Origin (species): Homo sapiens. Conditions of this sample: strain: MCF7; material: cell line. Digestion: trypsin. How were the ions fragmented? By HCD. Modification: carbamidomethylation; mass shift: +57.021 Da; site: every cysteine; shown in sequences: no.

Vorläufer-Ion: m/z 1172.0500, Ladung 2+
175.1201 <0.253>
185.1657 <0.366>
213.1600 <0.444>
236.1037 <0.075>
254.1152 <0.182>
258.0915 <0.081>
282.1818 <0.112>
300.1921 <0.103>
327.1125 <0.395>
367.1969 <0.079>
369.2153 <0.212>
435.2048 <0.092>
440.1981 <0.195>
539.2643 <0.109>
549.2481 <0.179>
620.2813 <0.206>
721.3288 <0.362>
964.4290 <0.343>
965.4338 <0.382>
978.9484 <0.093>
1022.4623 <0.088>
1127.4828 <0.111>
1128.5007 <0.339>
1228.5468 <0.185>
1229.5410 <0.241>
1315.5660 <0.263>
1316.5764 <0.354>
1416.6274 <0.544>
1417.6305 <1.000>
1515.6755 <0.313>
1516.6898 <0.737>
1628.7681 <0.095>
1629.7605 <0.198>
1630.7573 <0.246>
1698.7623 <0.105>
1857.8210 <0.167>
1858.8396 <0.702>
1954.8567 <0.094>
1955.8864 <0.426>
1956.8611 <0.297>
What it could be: {"(+42.01)-NQSLRTSAKSTYGWTANMER": "fairly confident"}
Modifications: acetylation on the N-terminus; Formula: C98H155N31O34S; Observed mass: 2342.085 Da
Peak identities:
| m/z | ion |
|---|---|
| 175.1201 | y1 |
| 435.2048 | y3 |
| 549.2481 | y4 |
| 620.2813 | y5 |
| 721.3288 | y6 |
| 964.4290 | y8 |
| 965.4338 | y8 iso1 |
| 1127.4828 | y9 |
| 1228.5468 | y10 |
| 1229.5410 | y10 iso1 |
| 1315.5660 | y11 |
| 1316.5764 | y11 iso1 |